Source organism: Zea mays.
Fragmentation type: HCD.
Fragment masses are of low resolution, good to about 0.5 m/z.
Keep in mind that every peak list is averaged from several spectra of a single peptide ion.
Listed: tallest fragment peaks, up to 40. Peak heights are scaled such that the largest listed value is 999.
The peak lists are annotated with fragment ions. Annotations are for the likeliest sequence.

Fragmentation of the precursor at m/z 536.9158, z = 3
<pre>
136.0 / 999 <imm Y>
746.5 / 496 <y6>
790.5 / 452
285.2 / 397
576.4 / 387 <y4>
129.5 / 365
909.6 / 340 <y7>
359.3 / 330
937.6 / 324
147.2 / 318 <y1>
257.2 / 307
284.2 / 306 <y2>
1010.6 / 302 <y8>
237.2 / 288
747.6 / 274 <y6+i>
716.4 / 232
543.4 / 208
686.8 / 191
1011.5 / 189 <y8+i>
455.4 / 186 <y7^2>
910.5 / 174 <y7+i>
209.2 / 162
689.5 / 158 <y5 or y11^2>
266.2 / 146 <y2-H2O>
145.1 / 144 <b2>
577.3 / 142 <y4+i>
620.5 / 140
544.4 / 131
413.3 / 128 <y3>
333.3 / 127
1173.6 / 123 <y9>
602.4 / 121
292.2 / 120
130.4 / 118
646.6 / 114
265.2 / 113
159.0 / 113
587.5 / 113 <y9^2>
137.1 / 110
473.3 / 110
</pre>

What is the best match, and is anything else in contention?
GSSGFYTYGIYEHK
Confidence: high, 99%